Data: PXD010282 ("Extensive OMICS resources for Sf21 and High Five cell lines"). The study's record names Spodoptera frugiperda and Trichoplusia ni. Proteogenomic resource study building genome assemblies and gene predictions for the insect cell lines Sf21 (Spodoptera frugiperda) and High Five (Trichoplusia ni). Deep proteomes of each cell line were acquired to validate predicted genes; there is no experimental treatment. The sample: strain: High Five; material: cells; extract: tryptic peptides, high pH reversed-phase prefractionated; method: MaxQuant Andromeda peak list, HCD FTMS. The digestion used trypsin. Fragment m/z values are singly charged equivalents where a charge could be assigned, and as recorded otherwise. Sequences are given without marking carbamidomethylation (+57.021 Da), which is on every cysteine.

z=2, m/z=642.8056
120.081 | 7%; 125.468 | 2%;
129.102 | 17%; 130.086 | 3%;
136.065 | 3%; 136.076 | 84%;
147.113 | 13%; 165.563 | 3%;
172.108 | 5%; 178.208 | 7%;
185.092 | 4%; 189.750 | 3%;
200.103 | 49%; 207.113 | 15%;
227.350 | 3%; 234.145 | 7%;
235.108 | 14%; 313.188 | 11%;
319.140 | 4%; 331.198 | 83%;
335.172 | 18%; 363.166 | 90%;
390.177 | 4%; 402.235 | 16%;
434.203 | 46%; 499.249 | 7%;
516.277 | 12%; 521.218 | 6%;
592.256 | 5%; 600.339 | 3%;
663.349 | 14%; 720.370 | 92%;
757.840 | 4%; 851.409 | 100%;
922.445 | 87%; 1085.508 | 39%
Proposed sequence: [Carbamyl]-GVYAMGFNAPSK
Probability correct: 90%
Modifications: carbamylation on the N-terminus
Molecular formula: C57H85N15O17S
Error: -0.2 ppm
Intensity explained: 96%
Cleavages seen: 10 of 11
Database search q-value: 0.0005
Measured neutral mass: 1283.597 Da
Order taken from the database: G1-V2
Peak assignments:
120.081 | 7% imm F; 125.468 | 2% ?;
129.102 | 17% y1-H2O; 130.086 | 3% y1-NH3;
136.065 | 3% ?; 136.076 | 84% imm Y;
147.113 | 13% y1; 165.563 | 3% ?;
172.108 | 5% a2; 178.208 | 7% ?;
185.092 | 4% int(PS); 189.750 | 3% ?;
200.103 | 49% b2; 207.113 | 15% int(YA-CO);
227.350 | 3% ?; 234.145 | 7% y2;
235.108 | 14% int(YA); 313.188 | 11% y3-H2O;
319.140 | 4% int(GFN); 331.198 | 83% y3;
335.172 | 18% a3; 363.166 | 90% b3;
390.177 | 4% int(GFNA); 402.235 | 16% y4;
434.203 | 46% b4; 499.249 | 7% y5-NH3;
516.277 | 12% y5; 521.218 | 6% ?;
592.256 | 5% ?; 600.339 | 3% ?;
663.349 | 14% y6; 720.370 | 92% y7;
757.840 | 4% ?; 851.409 | 100% y8;
922.445 | 87% y9; 1085.508 | 39% y10